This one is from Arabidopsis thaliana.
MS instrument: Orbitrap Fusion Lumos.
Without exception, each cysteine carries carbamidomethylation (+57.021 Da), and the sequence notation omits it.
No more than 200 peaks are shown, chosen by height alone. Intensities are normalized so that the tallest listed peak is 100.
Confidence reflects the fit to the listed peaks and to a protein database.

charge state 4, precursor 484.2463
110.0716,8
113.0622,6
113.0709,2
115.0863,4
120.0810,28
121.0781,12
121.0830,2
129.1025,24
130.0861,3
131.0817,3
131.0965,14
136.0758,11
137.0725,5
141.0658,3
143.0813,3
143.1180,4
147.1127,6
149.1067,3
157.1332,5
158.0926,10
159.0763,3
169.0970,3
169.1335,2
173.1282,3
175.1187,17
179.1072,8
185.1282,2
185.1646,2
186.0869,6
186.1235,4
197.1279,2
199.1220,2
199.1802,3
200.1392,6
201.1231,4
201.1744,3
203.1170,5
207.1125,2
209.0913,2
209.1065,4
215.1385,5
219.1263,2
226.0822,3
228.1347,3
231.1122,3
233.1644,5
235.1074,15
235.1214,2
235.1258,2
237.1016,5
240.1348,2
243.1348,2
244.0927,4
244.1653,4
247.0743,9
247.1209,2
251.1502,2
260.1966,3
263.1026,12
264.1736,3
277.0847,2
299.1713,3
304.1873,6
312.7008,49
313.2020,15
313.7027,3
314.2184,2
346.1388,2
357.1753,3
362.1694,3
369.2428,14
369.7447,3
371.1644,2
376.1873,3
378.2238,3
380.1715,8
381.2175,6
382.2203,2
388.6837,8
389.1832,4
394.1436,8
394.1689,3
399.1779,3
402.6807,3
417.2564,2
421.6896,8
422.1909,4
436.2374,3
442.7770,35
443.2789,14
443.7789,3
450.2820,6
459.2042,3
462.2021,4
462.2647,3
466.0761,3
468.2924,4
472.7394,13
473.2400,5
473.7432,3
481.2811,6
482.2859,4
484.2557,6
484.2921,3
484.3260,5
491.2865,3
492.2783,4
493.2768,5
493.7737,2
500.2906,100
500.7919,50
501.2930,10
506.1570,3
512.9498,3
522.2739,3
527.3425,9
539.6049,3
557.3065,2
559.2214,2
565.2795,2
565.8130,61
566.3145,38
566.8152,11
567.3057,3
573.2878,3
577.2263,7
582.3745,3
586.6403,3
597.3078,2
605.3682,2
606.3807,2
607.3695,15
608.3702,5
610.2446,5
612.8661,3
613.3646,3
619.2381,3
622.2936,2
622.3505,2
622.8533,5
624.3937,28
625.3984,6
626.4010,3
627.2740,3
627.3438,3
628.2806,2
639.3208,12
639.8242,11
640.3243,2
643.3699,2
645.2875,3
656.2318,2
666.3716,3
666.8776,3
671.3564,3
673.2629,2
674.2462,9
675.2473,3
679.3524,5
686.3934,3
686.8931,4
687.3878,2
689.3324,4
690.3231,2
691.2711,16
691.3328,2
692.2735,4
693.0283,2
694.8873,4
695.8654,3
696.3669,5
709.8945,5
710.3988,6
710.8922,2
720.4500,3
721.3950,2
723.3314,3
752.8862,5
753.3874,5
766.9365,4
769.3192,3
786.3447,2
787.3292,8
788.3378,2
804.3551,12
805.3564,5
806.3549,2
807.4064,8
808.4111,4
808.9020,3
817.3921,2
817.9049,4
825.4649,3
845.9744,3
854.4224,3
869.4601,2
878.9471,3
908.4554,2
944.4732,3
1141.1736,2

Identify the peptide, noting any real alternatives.
GKM(+15.99)EDNLMDFLPPVRR (almost certain, 99%)

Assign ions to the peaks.
y1 = 175.1187 | y4 = 527.3425 | y4^2 = 264.1736 | y5 = 624.3937 | y5^2 = 312.7008 | y6^2 = 369.2428 | y7^2 = 442.7770 | y8^2 = 500.2906 | y9^2 = 565.8130 | y10^2 = 622.3505 | b2 = 186.1235 | b4 = 462.2021 | b5 = 577.2263 | b6 = 691.2711 | b6^2 = 346.1388 | b7 = 804.3551 | b7^2 = 402.6807 | y1-NH3 = 158.0926 | y5-NH3 = 607.3695 | y5-NH3^2 = 304.1873 | y6-NH3 = 720.4500 | y8-H2O^2 = 491.2865 | b2-NH3 = 169.0970 | b5-H2O = 559.2214 | b6-CH4SO = 627.2740 | b6-H2O = 673.2629 | b6-NH3 = 674.2462 | b7-H2O = 786.3447 | b7-NH3 = 787.3292 | b7-NH3^2 = 394.1689 | internal-PV-CO = 169.1335 | internal-PV = 197.1279 | internal-NL-CO = 200.1392 | internal-NL = 228.1347 | internal-DF-CO = 235.1074 | internal-MD = 247.0743 | internal-DF = 263.1026 | internal-M(+15.99)E = 277.0847 | internal-DFL = 376.1873 | internal-MDF = 394.1436 | internal-PPVR = 450.2820 | internal-DFLP = 473.2400 | internal-M(+15.99)EDN = 506.1570 | F immonium = 120.0810 | F immonium M+1 = 121.0830 | y5^2 M+1 = 313.2020 | y5^2 M+2 = 313.7027 | y6^2 M+1 = 369.7447 | y7^2 M+1 = 443.2789 | y7^2 M+2 = 443.7789 | y8^2 M+1 = 500.7919 | y8^2 M+2 = 501.2930 | y9^2 M+1 = 566.3145 | y9^2 M+2 = 566.8152 | y5-NH3 M+1 = 608.3702 | y5 M+1 = 625.3984 | y5 M+2 = 626.4010 | b6-CH4SO M+1 = 628.2806 | b6-NH3 M+1 = 675.2473 | b6 M+1 = 692.2735 | b7-NH3 M+1 = 788.3378 | b7 M+1 = 805.3564 | b7 M+2 = 806.3549

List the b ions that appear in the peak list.
b2, b4, b5, b6 and b7.

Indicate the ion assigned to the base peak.
m/z 500.2906 is labelled y8^2, which refers to the last 8 residues (DFLPPVRR), charge 2+.

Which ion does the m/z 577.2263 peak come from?
That peak, m/z 577.2263, is b5: the first 5 residues (GKMED), charge 1+.